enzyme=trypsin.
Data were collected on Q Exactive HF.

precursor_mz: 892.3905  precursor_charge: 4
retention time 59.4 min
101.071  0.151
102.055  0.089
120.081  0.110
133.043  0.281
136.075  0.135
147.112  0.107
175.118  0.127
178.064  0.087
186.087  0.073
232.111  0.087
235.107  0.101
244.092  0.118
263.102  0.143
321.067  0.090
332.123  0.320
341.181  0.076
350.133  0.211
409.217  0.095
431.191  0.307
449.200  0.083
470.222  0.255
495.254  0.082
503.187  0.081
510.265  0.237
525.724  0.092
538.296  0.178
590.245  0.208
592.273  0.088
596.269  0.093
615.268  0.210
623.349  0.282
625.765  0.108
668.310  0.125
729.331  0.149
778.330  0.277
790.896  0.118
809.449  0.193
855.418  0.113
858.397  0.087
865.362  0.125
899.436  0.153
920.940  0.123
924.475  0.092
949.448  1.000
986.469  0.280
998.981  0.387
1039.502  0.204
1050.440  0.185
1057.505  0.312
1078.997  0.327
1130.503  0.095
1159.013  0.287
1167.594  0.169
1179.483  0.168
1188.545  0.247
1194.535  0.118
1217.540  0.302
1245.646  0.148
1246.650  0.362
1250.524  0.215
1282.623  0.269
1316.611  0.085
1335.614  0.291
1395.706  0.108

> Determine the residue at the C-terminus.
R, arginine.

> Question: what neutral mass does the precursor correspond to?
3565.533 Da [(m/z − 1.00728) × 4].

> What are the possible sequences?
GFC[Carbamidomethyl]HLYSGQEAC[Carbamidomethyl]C[Carbamidomethyl]VGMENAIDKDDSVITAYR
Conf.: 99%

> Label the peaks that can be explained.
y1 (175.118) | y3 (409.217) | y4 (510.265) | y5 (623.349) | y7 (809.449) | y8 (924.475) | y9 (1039.502) | y10 (1167.594) | y11 (1282.623) | y12 (1395.706) | y14^2 (790.896) | y15^2 (855.418) | y16^2 (920.940) | y17^2 (949.448) | y18^2 (998.981) | y19^2 (1078.997) | y20^2 (1159.013) | y21^2 (1194.535) | b5 (615.268) | b6 (778.330) | b7 (865.362) | b9 (1050.440) | b9^2 (525.724) | b10 (1179.483) | b10^2 (590.245) | b11 (1250.524) | b11^2 (625.765) | internal-GQ (186.087) | internal-AY (235.107) | internal-EN (244.092) | internal-C[Carbamidomethyl]C[Carbamidomethyl] (321.067) | Q immonium (101.071) | E immonium (102.055) | F immonium (120.081) | C(cam) immonium (133.043) | Y immonium (136.075)